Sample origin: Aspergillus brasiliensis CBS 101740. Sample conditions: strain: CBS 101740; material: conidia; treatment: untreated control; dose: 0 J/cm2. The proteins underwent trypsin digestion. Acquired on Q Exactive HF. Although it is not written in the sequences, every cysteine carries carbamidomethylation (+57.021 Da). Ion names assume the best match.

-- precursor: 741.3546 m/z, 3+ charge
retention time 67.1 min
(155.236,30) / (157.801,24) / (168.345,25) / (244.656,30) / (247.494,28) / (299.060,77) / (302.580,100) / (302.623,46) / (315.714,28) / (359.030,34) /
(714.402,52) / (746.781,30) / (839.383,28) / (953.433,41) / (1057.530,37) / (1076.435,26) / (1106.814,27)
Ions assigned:
| m/z | ion |
|---|---|
| 839.383 | y6 |
| 953.433 | y7 |
| 714.402 | b6 |
| 1057.530 | b9 |
Interpretation: KLETELLDDPDNFETWEK
Conf.: tentative